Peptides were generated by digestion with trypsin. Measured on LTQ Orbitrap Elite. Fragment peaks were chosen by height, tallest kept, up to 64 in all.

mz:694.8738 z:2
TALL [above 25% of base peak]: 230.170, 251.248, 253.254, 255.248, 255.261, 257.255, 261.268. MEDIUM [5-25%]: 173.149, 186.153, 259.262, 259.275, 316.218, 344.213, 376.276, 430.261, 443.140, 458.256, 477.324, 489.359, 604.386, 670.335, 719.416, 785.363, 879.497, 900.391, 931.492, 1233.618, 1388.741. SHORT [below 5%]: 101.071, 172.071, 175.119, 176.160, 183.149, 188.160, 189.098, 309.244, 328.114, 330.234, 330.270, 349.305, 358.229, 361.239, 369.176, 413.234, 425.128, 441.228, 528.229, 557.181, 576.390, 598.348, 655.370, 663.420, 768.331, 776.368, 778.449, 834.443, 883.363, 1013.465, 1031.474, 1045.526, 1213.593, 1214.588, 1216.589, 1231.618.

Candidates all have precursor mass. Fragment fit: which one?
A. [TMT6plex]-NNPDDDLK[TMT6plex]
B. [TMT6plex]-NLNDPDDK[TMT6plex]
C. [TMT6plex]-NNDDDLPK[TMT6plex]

Answer: A, [TMT6plex]-NNPDDDLK[TMT6plex]. Per candidate, the matched b and y ions number 13 for A, 4 for B and 6 for C.

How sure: 99%
Explained peaks: tag ion 230.170 | a1 316.218 | internal PDD 328.114 | b1 344.213 | y1 376.276 | a2 430.261 | b2-NH3 441.228 | internal PDDD 443.140 | b2 458.256 | y2 489.359 | y3 604.386 | b4 670.335 | y4 719.416 | b5-NH3 768.331 | b5 785.363 | y5 834.443 | b6-NH3 883.363 | b6 900.391 | y6 931.492 | b7 1013.465 | y7 1045.526 | precursor 1388.741